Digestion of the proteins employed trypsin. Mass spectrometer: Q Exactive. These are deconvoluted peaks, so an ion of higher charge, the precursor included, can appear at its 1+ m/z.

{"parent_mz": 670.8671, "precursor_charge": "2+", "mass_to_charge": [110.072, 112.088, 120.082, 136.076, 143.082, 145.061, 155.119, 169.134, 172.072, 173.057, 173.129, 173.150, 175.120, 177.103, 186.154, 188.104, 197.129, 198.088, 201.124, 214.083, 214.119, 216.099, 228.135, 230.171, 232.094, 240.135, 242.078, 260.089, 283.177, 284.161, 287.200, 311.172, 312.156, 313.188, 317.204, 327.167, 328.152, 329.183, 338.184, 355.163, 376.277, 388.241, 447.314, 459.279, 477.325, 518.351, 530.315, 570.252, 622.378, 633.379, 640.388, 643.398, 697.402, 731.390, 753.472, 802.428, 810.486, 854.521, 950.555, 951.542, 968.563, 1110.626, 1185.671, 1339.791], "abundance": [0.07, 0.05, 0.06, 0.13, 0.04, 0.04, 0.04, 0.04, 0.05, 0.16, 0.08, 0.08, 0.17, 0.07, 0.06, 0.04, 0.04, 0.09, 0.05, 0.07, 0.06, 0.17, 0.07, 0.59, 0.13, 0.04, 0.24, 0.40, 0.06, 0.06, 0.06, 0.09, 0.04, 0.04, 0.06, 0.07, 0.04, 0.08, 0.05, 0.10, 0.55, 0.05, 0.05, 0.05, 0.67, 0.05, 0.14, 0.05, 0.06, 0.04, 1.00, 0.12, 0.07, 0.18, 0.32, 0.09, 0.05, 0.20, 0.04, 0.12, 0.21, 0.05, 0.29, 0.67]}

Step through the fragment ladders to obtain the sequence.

Precursor record: m/z 670.8671 | charge 2+ | neutral mass 1339.720 Da.

y series, reading in from the C-terminus, initial value water plus a proton (19.018):
y1 376.277: +357.259 = K(+229.16)
y2 477.325: +101.048 = T
y3 640.388: +163.063 = Y
y4 753.472: +113.084 = L/I
y5 854.521: +101.049 = T
y6 968.563: +114.042 = N
MH+ minus the last y ion: 372.16 = possibly W + W

Stepping through the b ions from the N-terminus, beginning from a proton (1.007):
b2 173.057: +172.050 = a gap that could be D + G
b3 260.089: +87.032 = S

Joining the ladders at b 260.089 and y 968.563: 113.08 = L/I

Together the steps give [172.050]SLNTLYTK(+229.16), with each open stretch written as its mass. Any L could be I.

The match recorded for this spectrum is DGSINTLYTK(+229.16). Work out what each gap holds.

172.050: DG, 172.048 by calculation
Calculated mass 1339.719 Da; observed 1339.720 Da.

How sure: almost certain, 99%
Ion assignments:
- 136.076: immonium Y
- 145.061: a(2)
- 173.057: b(2)
- 173.129: internal SI-CO
- 188.104: internal NT-CO
- 198.088: internal NT-H2O
- 201.124: internal SI
- 216.099: internal NT
- 228.135: internal IN
- 230.171: whole tag
- 232.094: a(3)
- 242.078: b(3)-H2O
- 260.089: b(3)
- 311.172: internal INT-H2O
- 329.183: internal INT
- 355.163: b(4)-H2O
- 376.277: y(1)
- 477.325: y(2)
- 570.252: b(6)-H2O
- 622.378: y(3)-H2O
- 640.388: y(3)
- 753.472: y(4)
- 854.521: y(5)
- 950.555: y(6)-H2O
- 951.542: y(6)-NH3
- 968.563: y(6)